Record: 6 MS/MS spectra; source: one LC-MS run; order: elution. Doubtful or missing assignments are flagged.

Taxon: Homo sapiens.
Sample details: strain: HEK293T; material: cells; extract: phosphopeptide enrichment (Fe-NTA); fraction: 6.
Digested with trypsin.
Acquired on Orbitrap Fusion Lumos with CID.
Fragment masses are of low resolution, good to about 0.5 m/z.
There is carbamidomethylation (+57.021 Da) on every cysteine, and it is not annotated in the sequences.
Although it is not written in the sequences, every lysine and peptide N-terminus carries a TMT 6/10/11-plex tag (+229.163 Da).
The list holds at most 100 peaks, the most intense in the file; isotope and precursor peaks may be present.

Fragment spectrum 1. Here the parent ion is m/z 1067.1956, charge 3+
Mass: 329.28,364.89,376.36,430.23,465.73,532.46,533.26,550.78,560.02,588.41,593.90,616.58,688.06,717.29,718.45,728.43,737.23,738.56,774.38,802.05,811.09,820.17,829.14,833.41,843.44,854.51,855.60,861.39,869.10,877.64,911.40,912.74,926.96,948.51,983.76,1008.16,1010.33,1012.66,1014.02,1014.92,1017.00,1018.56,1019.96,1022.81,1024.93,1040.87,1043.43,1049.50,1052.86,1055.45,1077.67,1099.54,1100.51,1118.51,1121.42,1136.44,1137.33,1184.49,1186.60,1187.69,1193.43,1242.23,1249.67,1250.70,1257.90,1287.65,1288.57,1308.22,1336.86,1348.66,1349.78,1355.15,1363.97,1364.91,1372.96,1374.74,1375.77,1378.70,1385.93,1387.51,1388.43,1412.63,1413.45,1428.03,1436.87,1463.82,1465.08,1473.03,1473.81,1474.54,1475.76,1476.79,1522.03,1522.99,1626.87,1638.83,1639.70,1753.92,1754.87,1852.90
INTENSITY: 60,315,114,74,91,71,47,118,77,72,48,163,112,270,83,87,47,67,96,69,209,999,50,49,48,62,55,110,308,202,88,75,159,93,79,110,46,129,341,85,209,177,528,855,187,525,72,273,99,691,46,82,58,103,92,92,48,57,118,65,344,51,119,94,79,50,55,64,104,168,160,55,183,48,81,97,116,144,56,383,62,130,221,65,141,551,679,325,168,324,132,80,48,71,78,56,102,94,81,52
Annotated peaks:
b1: 329.28
y4(2+): 364.89
y1: 376.36
b2: 430.23
y2: 532.46
b4: 588.41
y10-H3PO4(2+): 593.90
y12-H3PO4(2+): 688.06
b5: 717.29
b5 isotope: 718.45
y4: 728.43
y13-H3PO4(2+): 738.56
b6: 774.38
y14-H3PO4(2+): 820.17
b7-H2O: 843.44
y6-H3PO4: 854.51
b7: 861.39
y14(2+): 869.10
y15-H3PO4(2+) or y5-H2O: 877.64
b8: 948.51
y17-H3PO4(2+): 983.76
y8-H3PO4: 1012.66
y19-H3PO4(2+): 1077.67
y9-H3PO4: 1099.54
y9-H3PO4 isotope: 1100.51
b10-H2O: 1118.51
y20-H3PO4(2+): 1121.42
b10: 1136.44
b10 isotope: 1137.33
y10-H3PO4: 1186.60
y22-H3PO4(2+): 1193.43
y22(2+): 1242.23
b11: 1249.67
b11 isotope: 1250.70
y23-H3PO4(2+): 1257.90
y11-H3PO4: 1287.65
y24-H3PO4(2+): 1308.22
y25-H3PO4(2+): 1336.86
b12: 1348.66
b12 isotope: 1349.78
b26-H3PO4(2+): 1363.97
y12-H3PO4: 1374.74
y26-H3PO4(2+): 1387.51
b26(2+): 1412.63
b13: 1463.82
y12: 1473.03
b14: 1626.87
y14-H3PO4: 1638.83
y15-H3PO4: 1753.92
y15-H3PO4 isotope: 1754.87
y16-H3PO4: 1852.90
Putative peptide: VTGTEGSSSTLVDYTSTSSTGGS[+79.9663]PVRK (70%); alternatively VTGTEGSSSTLVDYTSTSS[+79.9663]TGGSPVRK (10%); alternatively VTGTEGSSSTLVDYTSTS[+79.9663]STGGSPVRK (10%); alternatively VTGTEGSSSTLVDYTSTSST[+79.9663]GGSPVRK (5%)
Positional isomers that this scan does not fully resolve.

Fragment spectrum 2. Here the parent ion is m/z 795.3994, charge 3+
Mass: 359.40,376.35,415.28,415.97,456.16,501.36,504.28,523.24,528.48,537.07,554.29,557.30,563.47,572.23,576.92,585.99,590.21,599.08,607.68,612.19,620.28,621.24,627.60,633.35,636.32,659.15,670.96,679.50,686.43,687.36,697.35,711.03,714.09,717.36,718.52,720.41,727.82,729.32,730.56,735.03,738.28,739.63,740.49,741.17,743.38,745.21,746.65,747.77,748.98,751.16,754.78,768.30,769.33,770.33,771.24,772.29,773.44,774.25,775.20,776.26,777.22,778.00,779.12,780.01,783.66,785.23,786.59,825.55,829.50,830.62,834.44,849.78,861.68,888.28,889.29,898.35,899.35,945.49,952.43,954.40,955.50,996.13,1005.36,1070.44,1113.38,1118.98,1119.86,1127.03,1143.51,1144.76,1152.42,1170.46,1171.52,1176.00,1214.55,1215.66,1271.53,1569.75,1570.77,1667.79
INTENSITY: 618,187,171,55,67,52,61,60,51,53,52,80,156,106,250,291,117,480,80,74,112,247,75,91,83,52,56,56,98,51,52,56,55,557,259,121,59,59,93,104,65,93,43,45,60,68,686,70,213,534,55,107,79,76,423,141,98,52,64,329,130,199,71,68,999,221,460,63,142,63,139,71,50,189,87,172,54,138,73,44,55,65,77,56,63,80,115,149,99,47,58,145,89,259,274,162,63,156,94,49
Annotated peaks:
y4(2+): 359.40
b3: 501.36
y2: 523.24
b4-H2O: 554.29
y7(2+): 557.30
b10-H2O(2+): 563.47
y8(2+): 585.99
b11-H2O(2+): 599.08
b11(2+): 607.68
y9-H2O(2+): 612.19
y3: 620.28
y9(2+): 621.24
b12(2+): 636.32
b5: 686.43
b5 isotope: 687.36
y4: 717.36
y4 isotope: 718.52
y11(2+): 720.41
b14-H2O(2+): 735.03
y12(2+): 748.98
b15-H3PO4(2+): 785.23
b15(2+): 834.44
y14(2+): 849.78
b7: 888.28
b7 isotope: 889.29
y5: 898.35
y5 isotope: 899.35
b8: 945.49
y7: 1113.38
b10: 1143.51
y8-H2O: 1152.42
y8: 1170.46
y8 isotope: 1171.52
b11: 1214.55
b11 isotope: 1215.66
b12: 1271.53
b15-H3PO4: 1569.75
b15-H3PO4 isotope: 1570.77
b15: 1667.79
Putative peptide: ASIANSDGPTAGSQT[+79.9663]PPFK (75%); alternatively ASIANSDGPTAGS[+79.9663]QTPPFK (25%)
Positional isomers that this scan does not fully resolve.

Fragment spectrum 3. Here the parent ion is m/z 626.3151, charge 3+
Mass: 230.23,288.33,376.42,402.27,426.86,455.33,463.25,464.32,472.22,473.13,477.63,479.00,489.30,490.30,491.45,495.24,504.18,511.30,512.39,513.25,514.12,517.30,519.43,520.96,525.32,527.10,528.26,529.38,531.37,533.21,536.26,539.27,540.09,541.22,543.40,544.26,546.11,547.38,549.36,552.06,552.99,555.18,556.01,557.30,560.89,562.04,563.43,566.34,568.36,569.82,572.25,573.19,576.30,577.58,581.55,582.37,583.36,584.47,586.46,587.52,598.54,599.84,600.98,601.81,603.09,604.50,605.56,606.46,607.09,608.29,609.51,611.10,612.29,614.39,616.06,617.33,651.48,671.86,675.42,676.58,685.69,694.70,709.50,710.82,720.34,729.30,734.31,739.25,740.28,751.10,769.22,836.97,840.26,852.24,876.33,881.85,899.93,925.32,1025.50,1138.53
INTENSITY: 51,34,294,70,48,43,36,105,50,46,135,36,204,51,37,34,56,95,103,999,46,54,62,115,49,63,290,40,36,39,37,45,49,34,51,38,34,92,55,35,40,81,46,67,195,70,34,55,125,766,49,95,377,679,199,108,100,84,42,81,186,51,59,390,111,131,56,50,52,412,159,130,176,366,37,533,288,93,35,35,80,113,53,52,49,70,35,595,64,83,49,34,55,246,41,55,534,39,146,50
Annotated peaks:
y7(2+): 426.86
b8-H3PO4(2+): 464.32
y4-NH3: 472.22
b7(2+): 477.63
y4: 489.30
y4 isotope: 490.30
b8(2+): 513.25
b3: 517.30
y9(2+): 519.43
b9-H3PO4(2+): 520.96
y10(2+): 555.18
b9-H2O(2+): 560.89
b9(2+): 569.82
y5: 576.30
b10(2+): 651.48
y12-H2O(2+): 671.86
y13-H3PO4(2+): 675.42
b11(2+): 694.70
y6: 739.25
y6 isotope: 740.28
b14(2+): 852.24
b8: 1025.50
b9: 1138.53
Putative peptide: LSSAT[+79.9663]ANALYSSNLR (50%); alternatively LSS[+79.9663]ATANALYSSNLR (25%); alternatively LS[+79.9663]SATANALYSSNLR (15%)
Positional isomers that this scan does not fully resolve.

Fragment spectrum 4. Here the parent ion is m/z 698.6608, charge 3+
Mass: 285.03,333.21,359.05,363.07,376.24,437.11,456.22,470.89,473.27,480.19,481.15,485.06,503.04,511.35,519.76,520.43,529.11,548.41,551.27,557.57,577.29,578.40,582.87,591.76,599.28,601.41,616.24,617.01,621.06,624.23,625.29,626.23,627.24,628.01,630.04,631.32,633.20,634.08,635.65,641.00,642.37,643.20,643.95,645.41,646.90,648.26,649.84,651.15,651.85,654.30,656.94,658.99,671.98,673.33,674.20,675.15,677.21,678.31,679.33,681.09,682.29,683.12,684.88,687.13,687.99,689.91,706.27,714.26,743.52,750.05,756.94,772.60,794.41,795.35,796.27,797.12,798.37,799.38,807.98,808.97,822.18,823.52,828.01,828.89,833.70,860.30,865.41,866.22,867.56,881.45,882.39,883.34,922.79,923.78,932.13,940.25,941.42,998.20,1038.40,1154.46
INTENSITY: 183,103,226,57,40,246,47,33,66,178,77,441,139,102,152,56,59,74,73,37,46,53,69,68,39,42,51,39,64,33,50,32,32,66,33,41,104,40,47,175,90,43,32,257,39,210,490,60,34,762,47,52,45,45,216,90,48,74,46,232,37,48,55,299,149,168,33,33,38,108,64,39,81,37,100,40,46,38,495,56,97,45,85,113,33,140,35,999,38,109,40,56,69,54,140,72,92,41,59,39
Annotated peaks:
y3: 333.21
y4: 480.19
y4 isotope: 481.15
y5: 551.27
b10-H2O(2+): 641.00
b4: 642.37
b4 isotope: 643.20
y6-NH3: 648.26
b10(2+): 649.84
b5: 743.52
y7: 796.27
y7 isotope: 797.12
b13(2+): 807.98
b14(2+): 881.45
b15(2+): 932.13
b8: 1154.46
Putative peptide: LLSVTS[+79.9663]DEGSMNAFTGR (80%); alternatively LLSVT[+79.9663]SDEGSMNAFTGR (15%); alternatively LLS[+79.9663]VTSDEGSMNAFTGR (5%)
Positional isomers that this scan does not fully resolve.

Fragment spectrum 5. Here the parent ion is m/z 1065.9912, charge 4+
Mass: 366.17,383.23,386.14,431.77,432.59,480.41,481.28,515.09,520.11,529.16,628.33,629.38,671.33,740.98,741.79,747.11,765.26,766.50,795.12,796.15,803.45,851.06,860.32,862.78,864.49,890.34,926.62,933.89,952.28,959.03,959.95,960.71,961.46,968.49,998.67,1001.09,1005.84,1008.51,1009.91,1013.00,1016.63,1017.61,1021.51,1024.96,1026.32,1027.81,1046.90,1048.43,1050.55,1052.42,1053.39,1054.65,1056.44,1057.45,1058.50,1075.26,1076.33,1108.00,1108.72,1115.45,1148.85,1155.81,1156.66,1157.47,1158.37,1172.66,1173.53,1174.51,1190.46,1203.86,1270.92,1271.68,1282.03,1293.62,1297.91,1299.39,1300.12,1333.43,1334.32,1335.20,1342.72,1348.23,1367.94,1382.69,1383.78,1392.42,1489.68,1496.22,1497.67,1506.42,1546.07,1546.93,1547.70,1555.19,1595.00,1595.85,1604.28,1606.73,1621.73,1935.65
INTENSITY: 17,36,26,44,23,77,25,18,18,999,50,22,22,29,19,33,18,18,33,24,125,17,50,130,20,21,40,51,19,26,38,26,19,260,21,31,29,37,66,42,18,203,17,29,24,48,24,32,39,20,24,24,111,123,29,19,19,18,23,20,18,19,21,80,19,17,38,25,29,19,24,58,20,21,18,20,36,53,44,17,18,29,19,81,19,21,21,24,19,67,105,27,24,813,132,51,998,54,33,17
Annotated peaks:
y6(2+): 383.23
y3: 386.14
y7(2+): 431.77
y8(2+): 480.41
y9(2+): 529.16
y5: 628.33
y5 isotope: 629.38
y13(2+): 740.98
b12(2+): 803.45
y7: 862.78
b6: 890.34
y9: 1056.44
y20-H3PO4(2+): 1057.45
b19-NH3(2+) or b19-H2O(2+): 1157.47
y25-H3PO4(2+): 1348.23
b26(2+): 1546.07
b27-NH3(2+): 1595.00
y15-H3PO4: 1606.73
Putative peptide: TSSQQEINYSTHIFSPGGS[+79.9663]PEGS[+79.9663]PVLDPPPHLEPNR (40%); alternatively TSSQQEINYSTHIFS[+79.9663]PGGSPEGS[+79.9663]PVLDPPPHLEPNR (35%); alternatively TSSQQEINYSTHIFS[+79.9663]PGGS[+79.9663]PEGSPVLDPPPHLEPNR (15%)
Positional isomers that this scan does not fully resolve.

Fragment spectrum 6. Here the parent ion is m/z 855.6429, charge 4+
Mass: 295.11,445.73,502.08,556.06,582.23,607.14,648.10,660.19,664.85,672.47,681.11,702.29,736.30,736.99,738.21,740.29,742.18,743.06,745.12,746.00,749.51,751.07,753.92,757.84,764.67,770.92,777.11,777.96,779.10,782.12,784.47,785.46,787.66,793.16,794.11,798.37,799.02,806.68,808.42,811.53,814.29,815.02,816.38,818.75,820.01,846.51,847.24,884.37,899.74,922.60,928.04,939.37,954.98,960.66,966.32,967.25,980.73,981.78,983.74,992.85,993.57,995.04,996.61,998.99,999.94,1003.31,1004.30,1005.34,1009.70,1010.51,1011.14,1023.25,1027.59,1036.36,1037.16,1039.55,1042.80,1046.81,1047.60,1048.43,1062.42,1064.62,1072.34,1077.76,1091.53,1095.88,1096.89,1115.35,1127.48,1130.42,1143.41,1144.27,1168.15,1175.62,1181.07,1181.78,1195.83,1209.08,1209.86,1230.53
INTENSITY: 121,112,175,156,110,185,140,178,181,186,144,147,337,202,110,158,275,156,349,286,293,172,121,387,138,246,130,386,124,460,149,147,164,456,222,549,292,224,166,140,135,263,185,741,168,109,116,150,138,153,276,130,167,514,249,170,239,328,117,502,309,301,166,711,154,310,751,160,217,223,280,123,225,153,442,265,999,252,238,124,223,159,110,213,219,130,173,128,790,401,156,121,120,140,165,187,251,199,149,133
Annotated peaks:
y2: 295.11
b4: 736.30
b5: 793.16
b5 isotope: 794.11
b17-H2O(2+): 992.85
b7: 1003.31
b19(2+): 1127.48
y20(2+): 1130.42
b9-H2O: 1143.41
b9-H2O isotope: 1144.27
b20(2+): 1175.62
y22(2+): 1209.08
b10-H3PO4: 1230.53
Putative peptide: FDPFGPIGTS[+79.9663]PPGPNPDHLPPPGYDDMYL (55%); alternatively FDPFGPIGTSPPGPNPDHLPPPGY[+79.9663]DDMYL (15%); alternatively FDPFGPIGT[+79.9663]SPPGPNPDHLPPPGYDDMYL (10%); alternatively FDPFGPIGTSPPGPNPDHLPPPGYDDMY[+79.9663]L (10%)
Positional isomers that this scan does not fully resolve.